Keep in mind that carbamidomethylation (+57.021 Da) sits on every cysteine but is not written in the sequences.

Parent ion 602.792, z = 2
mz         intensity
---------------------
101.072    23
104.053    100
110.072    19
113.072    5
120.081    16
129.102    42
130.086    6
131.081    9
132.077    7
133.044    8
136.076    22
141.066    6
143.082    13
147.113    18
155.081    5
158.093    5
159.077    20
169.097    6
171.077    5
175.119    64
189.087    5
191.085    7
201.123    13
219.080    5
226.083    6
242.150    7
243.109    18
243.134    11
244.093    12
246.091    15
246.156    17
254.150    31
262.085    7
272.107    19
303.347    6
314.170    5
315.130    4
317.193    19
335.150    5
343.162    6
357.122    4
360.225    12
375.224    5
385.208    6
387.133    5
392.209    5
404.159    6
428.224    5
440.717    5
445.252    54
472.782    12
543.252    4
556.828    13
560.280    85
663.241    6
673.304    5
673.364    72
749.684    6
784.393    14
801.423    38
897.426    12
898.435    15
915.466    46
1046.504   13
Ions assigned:
175.119,y1 +R
246.156,y2 +A
317.193,y3 +A
445.252,y4 +Q
560.280,y5 +D
673.364,y6 +L
801.423,y7 +Q
915.466,y8 +N
1046.504,y9 +M
159.077,b2 +AS
404.159,b4 +MN
158.093,y1-NH3
428.224,y4-NH3
543.252,y5-NH3
784.393,y7-NH3
392.209,y7-H2O++
898.435,y8-NH3
141.066,b2-H2O
272.107,b3-H2O
387.133,b4-NH3
131.081,a2
143.082,internal AA
191.085,internal SM-CO
219.080,internal SM
242.150,internal QL
243.109,internal NQ
244.093,internal DQ
246.091,internal MN
315.130,internal DQA
101.072,immonium Q
104.053,immonium M
Rank 1: ASMNQLDQAAR
Estimated confidence: firm
Modified residues: none | Monoisotopic mass: 1203.5666 Da | Intensity explained: 68% | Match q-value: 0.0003 | Observed mass: 1203.569 Da

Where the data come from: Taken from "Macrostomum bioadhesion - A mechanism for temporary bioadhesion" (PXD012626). Taxon: Macrostomum lignano. The sample: strain: DV1; material: tail tissue; extract: deglycosylated. Proteins were digested with trypsin. The spectra come from Q Exactive, and fragmentation was by HCD.